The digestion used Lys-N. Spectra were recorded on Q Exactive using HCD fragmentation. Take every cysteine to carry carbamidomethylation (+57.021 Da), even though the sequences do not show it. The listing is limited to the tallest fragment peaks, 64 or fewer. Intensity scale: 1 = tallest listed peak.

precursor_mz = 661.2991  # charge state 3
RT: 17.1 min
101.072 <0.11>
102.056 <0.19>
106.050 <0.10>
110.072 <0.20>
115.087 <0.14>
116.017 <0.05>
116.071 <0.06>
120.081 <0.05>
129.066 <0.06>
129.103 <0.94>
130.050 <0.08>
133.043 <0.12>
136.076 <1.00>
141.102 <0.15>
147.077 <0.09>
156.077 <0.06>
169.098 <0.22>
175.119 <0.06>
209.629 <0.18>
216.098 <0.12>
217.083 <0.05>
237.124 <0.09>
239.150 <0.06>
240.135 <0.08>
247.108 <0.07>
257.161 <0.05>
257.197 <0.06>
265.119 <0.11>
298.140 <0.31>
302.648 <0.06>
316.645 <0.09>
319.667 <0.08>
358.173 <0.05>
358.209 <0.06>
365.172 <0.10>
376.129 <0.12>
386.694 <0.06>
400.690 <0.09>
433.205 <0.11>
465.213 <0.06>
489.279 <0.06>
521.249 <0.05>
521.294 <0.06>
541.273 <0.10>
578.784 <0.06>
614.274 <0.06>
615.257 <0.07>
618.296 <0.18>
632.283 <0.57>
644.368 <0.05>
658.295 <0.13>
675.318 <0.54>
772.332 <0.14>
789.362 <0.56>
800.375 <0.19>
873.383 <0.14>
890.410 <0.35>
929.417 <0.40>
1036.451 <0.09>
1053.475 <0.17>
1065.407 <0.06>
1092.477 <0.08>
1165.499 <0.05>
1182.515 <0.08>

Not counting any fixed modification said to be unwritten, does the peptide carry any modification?
No modification to report.

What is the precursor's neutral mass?
1980.875 Da, found by subtracting 1.00728 from the m/z and multiplying the difference by 3.

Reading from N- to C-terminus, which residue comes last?
S (serine).

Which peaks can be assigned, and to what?
101.07: immonium Q | 102.06: immonium E | 106.05: y1 | 133.04: immonium C(cam) | 136.08: immonium Y | 141.10: PA-CO internal | 169.10: PA internal | 216.10: y2-H2O | 217.08: y2-NH3 | 237.12: YT-CO internal | 239.15: b2-H2O | 240.14: b2-NH3 | 247.11: YT-H2O internal | 257.16: b2 | 265.12: YT internal | 298.14: PAE internal | 316.65: b6(2+) | 358.21: b3 | 365.17: b7(2+) | 376.13: TGGC internal | 400.69: b8(2+) | 465.21: b9(2+) | 614.27: b6-H2O | 615.26: b6-NH3 | 618.30: y6 | 632.28: b6 | 658.30: y7-NH3 | 675.32: y7 | 772.33: y8-NH3 | 789.36: y8 | 800.38: b8 | 873.38: y9-NH3 | 890.41: y9 | 929.42: b9 | 1036.45: y10-NH3 | 1053.48: y10 | 1092.48: b10 | 1165.50: y11-NH3 | 1182.52: y11

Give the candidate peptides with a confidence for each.
- KQTGGCPAEYTNGGNRGQS (0.99)

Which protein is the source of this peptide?
Uncharacterized protein (BOX15_Mlig022829g3, A0A267GZT8), residues 104 to 122; the same sequence is also encoded elsewhere (other genes: 1).

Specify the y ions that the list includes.
y1, y6, y7, y8, y9, y10 and y11.

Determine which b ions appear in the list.
b2, b3, b6, b7, b8, b9 and b10.

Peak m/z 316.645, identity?
The identity of the m/z 316.645 peak is b6(2+): the first 6 residues (KQTGGC), charge 2+.